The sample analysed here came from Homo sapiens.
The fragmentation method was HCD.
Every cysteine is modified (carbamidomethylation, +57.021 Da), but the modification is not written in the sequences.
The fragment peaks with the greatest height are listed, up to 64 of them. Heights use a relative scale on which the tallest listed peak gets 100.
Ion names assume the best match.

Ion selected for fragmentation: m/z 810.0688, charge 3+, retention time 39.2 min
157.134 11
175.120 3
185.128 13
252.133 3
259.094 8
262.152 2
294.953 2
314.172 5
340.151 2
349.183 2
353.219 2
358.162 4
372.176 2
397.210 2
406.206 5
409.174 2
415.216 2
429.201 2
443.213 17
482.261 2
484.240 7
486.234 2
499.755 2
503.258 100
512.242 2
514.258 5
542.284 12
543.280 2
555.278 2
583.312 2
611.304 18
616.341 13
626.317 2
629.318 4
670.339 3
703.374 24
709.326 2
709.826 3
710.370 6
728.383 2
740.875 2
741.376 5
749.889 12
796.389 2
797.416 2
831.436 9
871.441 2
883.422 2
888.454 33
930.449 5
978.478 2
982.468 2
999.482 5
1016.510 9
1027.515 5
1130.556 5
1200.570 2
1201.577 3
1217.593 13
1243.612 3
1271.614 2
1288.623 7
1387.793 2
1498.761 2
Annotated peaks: 175.12 -> y1; 262.15 -> y2; 349.18 -> y3; 406.21 -> y4; 503.26 -> y5; 252.13 -> y5(2+); 616.34 -> y6; 703.37 -> y7; 831.44 -> y8; 888.45 -> y9; 1016.51 -> y10; 1130.56 -> y11; 1217.59 -> y12; 1288.62 -> y13; 1498.76 -> y15; 749.89 -> y15(2+); 185.13 -> b2; 314.17 -> b3; 443.21 -> b4; 542.28 -> b5; 629.32 -> b6; 728.38 -> b7; 930.45 -> b9; 486.23 -> y5-17; 999.48 -> y10-17; 499.76 -> y10-18(2+); 1200.57 -> y12-17; 1271.61 -> y13-17; 740.88 -> y15-18(2+); 741.38 -> y15-17(2+); 611.30 -> b6-18; 710.37 -> b7-18; 797.42 -> b8-18; 157.13 -> a2; 415.22 -> a4; 259.09 -> internal EE; 340.15 -> internal EEV-18; 358.16 -> internal EEV; 372.18 -> internal LEE; 397.21 -> internal DPLA; 1201.58 -> y12-17 iso1
Proposed peptides:
- ALEEVSVSDPLASNQGQSLPGSSR [0.99]
Calculated monoisotopic mass: 2427.1878 Da; Precursor mass error: -1.3 ppm; Intensity explained: 87%; Bond coverage: 20 of 23; Measured neutral mass: 2427.185 Da